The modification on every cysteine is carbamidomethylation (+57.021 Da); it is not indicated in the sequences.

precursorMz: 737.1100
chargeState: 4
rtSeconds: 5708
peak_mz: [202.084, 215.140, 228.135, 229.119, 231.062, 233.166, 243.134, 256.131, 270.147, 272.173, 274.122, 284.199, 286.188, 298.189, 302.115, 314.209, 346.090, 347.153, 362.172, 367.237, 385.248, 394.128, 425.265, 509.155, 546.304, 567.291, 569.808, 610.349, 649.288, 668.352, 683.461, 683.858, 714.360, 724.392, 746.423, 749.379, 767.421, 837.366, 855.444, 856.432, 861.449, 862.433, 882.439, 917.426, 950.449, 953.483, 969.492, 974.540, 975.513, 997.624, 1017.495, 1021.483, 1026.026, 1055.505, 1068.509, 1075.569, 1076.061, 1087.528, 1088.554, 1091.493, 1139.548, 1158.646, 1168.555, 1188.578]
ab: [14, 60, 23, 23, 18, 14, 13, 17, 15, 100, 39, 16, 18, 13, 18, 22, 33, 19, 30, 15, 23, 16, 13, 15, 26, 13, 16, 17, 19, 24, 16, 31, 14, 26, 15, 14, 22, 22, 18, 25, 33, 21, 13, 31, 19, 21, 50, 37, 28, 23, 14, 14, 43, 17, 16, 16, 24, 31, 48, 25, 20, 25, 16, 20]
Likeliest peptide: SSIDDDYVLNQTRLWADADVNEHLR [0.90]
Share of listed intensity explained: 18%
Backbone bonds with an ion: 10 of 24
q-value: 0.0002
Ions assigned: 969.492 y16^2+, 1026.026 y17^2+, 668.352 y5, 1076.061 y18^2+ 13C, 767.421 y6, 953.483 y8, 1139.548 y10, 1075.569 y18^2+, 1068.509 y9, 270.147 b3-H2O, 882.439 y7, 425.265 y3
Probable second peptide in the scan: TLVAILDTVGSINR/2 at m/z 736.43, with 215.140 b2, 314.209 b3, 385.248 b4, 546.304 y5, 746.423 y7, 861.449 y8

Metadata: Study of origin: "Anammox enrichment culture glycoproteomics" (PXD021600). The study covers Candidatus Kuenenia stuttgartensis and Candidatus Brocadia sapporoensis. Sample conditions: material: enrichment culture biomass. Proteolysis: trypsin. The instrument in this experiment was Q Exactive; ions were fragmented by HCD.